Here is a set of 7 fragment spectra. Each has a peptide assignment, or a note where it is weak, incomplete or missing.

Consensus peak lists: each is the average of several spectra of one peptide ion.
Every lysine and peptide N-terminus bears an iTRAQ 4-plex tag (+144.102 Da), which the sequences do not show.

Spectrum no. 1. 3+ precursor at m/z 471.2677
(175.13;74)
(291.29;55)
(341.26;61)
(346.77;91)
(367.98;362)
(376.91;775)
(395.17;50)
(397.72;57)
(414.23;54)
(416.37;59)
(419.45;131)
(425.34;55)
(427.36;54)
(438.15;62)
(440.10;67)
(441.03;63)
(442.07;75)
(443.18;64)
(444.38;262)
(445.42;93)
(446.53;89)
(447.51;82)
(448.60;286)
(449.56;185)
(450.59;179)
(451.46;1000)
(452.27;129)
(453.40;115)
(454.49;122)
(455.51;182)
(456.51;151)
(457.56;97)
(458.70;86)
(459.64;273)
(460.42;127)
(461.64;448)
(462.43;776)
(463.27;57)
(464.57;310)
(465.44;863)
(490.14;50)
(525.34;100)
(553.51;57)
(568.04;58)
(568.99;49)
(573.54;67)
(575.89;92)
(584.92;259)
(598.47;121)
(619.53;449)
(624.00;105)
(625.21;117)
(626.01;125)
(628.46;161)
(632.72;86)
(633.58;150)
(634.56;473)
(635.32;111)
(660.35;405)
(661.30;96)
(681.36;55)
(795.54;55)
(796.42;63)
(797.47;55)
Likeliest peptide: VSEAEARPPRR, confident, 99%
Mods: only the fixed ones
Assigned peaks: y_1 (175.13); y_5 2+ (341.26); y_6 2+ (376.91); b_7 2+ (444.38); precursor-H2O 3+ (465.44); y_4 (525.34); y_10 2+ (584.92); b_10 2+ (619.53); b_5 (660.35); b_5 isotope (661.30); y_5 (681.36)

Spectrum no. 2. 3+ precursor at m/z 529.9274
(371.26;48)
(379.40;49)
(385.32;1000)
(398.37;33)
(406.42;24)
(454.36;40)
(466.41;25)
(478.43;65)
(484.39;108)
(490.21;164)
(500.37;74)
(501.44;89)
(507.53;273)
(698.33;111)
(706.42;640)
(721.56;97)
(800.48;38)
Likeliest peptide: C[Pyro-carbamidomethyl]SDAHAIADAASK, fairly confident, 90%
Mods: cyclised carbamidomethylation on C1
Assigned peaks: b_6 2+ (385.32); b_3 (490.21); b_5 (698.33); y_6 (706.42)

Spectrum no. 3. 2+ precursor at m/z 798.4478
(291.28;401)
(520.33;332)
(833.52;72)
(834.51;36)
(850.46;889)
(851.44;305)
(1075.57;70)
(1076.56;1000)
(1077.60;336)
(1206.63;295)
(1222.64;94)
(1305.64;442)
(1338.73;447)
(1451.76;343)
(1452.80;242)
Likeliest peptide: LVYTNDGGEIVK, fairly confident, 90%
Mods: only the fixed ones
Assigned peaks: y_1 (291.28); b_3 (520.33); b_6-NH3 (833.52); b_6-NH3 isotope (834.51); b_6 (850.46); b_6 isotope (851.44); b_9-H2O (1075.57); y_9 (1076.56); y_9 isotope (1077.60); b_10 (1206.63); y_10-NH3 (1222.64); b_11 (1305.64); y_11 (1338.73)

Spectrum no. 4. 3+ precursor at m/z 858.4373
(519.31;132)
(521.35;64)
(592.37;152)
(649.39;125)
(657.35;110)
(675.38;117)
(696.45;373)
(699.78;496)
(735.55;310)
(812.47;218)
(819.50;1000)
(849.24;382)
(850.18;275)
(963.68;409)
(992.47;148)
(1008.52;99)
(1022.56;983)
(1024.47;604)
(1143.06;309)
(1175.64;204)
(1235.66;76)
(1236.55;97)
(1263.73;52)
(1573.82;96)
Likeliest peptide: VNYANISTNNYALDEVEEVK, fairly confident, 90%
Mods: only the fixed ones
Assigned peaks: y_3 (519.31); b_3 (521.35); b_4 (592.37); b_11 2+ (699.78); b_12 2+ (735.55); b_6 (819.50); b_14 2+ (849.24); b_16 2+ (963.68); y_9 (1175.64); b_10 (1235.66)

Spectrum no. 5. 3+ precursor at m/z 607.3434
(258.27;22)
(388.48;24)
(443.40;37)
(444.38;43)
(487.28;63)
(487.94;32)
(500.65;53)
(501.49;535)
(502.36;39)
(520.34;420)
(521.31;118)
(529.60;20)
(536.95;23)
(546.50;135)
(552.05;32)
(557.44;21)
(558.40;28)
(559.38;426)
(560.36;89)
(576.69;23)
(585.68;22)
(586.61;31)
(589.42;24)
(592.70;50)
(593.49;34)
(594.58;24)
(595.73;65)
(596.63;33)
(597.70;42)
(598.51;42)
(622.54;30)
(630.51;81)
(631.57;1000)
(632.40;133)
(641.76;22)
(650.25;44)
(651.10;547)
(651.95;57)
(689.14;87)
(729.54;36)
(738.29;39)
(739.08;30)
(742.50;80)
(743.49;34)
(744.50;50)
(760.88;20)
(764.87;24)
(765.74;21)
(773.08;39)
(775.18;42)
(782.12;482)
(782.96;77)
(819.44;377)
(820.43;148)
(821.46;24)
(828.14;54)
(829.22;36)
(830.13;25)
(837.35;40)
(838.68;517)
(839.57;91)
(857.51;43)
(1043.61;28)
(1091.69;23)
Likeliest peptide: ISVDAVKPSDTFPR, confident, 99%
Mods: only the fixed ones
Assigned peaks: b_1 (258.27); b_3 (444.38); b_7 2+ (501.49); y_4 (520.34); y_4 isotope (521.31); y_8 2+ (546.50); b_4 (559.38); b_4 isotope (560.36); b_5 (630.51); y_10 2+ (631.57); b_10 2+ (651.10); y_11 2+ (689.14); b_12 2+ (775.18); y_13 2+ (782.12); y_7 (819.44); y_7 isotope (820.43); y_8 (1091.69)

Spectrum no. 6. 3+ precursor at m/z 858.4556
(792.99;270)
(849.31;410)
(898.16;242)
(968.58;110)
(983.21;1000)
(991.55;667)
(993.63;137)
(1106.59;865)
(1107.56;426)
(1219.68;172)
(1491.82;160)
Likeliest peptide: IITHPNFN[Deamidated]GNTLDN[Deamidated]DIMLIK, tentative, 55%; else IITHPN[Deamidated]FNGNTLDN[Deamidated]DIMLIK, doubtful, 30%
The doubt is over which residue is modified.
Assigned peaks (best match): b_14 2+ (849.31); b_15-H2O 2+ (898.16); y_16 2+ (983.21); y_7 (991.55); y_8 (1106.59); y_8 isotope (1107.56); y_9 (1219.68); y_12 (1491.82)

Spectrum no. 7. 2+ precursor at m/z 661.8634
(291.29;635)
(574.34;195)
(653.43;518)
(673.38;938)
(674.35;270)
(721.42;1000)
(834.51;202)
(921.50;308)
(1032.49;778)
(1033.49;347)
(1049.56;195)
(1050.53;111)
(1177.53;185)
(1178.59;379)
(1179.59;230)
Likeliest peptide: EQSLAPFDK, confident, 99%
Mods: only the fixed ones
Assigned peaks: y_1 (291.29); a_4 (574.34); b_5 (673.38); b_5 isotope (674.35); y_5 (721.42); y_6 (834.51); y_7 (921.50); b_8 (1032.49); b_8 isotope (1033.49); y_8 (1049.56); y_8 isotope (1050.53)

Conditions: This one is from Arabidopsis thaliana. The peptide ions were fragmented by CID. Low-resolution MS/MS; allow 0.5 m/z on fragment masses.